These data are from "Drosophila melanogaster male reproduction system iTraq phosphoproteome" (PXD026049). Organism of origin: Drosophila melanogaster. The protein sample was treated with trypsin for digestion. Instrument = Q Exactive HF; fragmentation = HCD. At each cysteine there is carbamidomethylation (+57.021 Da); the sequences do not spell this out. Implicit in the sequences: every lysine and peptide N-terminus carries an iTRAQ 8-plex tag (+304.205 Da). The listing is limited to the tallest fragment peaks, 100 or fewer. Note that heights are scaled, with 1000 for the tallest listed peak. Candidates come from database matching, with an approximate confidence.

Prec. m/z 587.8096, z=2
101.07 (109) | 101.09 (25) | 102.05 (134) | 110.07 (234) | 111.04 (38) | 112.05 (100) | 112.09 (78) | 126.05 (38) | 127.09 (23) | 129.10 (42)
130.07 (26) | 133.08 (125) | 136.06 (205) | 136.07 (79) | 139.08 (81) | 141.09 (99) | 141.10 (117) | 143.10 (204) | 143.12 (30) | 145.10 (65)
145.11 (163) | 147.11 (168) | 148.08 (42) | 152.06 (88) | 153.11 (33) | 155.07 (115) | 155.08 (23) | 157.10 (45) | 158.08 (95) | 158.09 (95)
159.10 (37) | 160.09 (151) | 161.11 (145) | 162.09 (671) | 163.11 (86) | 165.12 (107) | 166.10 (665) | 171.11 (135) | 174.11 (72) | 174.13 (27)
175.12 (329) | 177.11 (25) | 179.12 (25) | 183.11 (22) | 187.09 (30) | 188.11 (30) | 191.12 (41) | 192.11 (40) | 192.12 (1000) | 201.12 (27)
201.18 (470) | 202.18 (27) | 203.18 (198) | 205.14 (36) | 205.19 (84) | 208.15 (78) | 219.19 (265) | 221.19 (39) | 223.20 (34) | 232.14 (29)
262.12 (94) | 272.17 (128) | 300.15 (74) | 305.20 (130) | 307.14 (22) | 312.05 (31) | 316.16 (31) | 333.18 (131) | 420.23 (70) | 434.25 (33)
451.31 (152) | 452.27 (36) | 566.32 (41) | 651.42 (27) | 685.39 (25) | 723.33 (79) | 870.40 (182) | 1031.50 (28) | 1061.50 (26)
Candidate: FNFETGR (prob. 90%)
Mods: only the fixed ones
Calculated monoisotopic mass: 1173.6085 Da
Mass error: -3.3 ppm
Order not shown by the fragments: F3-E4
Fragment annotation: 175.12: y1 | 232.14: y2 | 333.18: y3 | 723.33: y6 | 566.32: b2 | 158.09: y1-NH3 | 316.16: y3-NH3 | 685.39: a3 | 102.05: imm(E) | 112.09: imm(R-NH3)